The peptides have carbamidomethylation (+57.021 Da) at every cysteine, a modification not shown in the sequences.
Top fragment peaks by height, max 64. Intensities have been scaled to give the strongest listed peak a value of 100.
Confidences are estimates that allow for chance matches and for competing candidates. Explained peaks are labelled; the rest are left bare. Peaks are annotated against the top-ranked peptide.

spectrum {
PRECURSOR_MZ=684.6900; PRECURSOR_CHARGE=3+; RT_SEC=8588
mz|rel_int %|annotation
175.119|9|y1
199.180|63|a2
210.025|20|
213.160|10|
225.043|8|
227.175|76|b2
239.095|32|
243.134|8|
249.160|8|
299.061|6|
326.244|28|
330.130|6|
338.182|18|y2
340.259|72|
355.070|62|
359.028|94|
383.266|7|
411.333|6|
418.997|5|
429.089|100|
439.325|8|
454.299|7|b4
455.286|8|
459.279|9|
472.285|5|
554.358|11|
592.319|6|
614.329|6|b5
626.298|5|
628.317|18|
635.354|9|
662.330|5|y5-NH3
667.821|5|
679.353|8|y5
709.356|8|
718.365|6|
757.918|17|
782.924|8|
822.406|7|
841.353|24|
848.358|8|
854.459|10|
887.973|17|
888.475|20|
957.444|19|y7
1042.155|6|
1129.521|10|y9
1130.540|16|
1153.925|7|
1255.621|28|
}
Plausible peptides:
1) ILNLCLPVTADYNQVYR [99%]
Mods: only the fixed ones; Chemical formula: C92H146N24O27S; Calculated mass: 2051.0510 Da; Share of listed intensity explained: 23%; Bond coverage: 8 of 16; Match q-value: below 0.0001; Protein: Protein transport protein Sec24C (sec-24.1, Q19371); Position in protein: 853-869; Residues the ladder does not order: N3-L4, L6-V8, T9-A10, D11-Y12, N13-V15

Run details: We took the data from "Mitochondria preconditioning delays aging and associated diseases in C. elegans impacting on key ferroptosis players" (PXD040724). Organism of origin: Caenorhabditis elegans. Sample conditions: material: whole worms; extract: tryptic digest of worm lysate. Digestion: trypsin. Instrument of acquisition: Q Exactive.